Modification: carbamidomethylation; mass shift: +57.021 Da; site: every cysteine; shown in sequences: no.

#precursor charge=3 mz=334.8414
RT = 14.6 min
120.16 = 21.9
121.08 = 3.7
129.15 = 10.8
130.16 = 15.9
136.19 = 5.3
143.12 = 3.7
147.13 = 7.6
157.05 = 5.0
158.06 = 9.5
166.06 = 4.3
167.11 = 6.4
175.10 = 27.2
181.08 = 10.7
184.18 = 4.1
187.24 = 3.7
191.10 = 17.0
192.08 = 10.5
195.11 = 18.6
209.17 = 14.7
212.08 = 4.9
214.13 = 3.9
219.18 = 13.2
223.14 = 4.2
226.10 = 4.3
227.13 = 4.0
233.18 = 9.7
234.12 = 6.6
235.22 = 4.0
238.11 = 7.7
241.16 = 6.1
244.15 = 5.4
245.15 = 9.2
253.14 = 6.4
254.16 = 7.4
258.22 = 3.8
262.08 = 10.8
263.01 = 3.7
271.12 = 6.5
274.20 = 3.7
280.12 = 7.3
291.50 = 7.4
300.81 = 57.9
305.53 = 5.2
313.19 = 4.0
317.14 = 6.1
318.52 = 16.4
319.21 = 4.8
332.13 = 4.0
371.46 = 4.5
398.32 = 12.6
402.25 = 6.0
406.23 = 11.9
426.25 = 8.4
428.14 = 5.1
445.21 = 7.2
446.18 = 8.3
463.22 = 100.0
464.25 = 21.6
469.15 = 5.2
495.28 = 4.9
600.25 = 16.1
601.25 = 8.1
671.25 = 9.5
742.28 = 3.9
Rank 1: LFAAHGGSSR
P(correct): 0.99
Modified residues: none; Cleavages seen: 7 of 9; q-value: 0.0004; From protein: Glutamine-dependent NAD(+) synthetase (NADSYN1, Q6IA69); Location: 467-476; Termini: one end was not made by the enzyme
Identified fragments: 463.22 is y5, 300.81 is y6²⁺, 175.10 is y1, 120.16 is Imm-F, 464.25 is y5 iso1, 600.25 is y6, 406.23 is y4, 262.08 is y2, 233.18 is a2, 158.06 is y1-NH3, 671.25 is y7, 245.15 is y2-NH3, 446.18 is y5-NH3, 601.25 is y6 iso1, 157.05 is y1-H2O, 742.28 is y8

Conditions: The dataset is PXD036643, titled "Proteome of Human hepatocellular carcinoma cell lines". The sample under study is from Homo sapiens. Experimental condition: run type: fraction series; strain: HCCLM3; material: cultured cells; health: hepatocellular carcinoma; medium: DMEM with 10% fetal bovine serum; extract: whole-cell lysate tryptic peptides, high-pH reversed-phase fractionated; fraction: 4. Protein cleavage by trypsin. Mass spectrometer: Q Exactive HF. Fragmentation method: HCD. Low-resolution MS/MS; allow 0.5 m/z on fragment masses.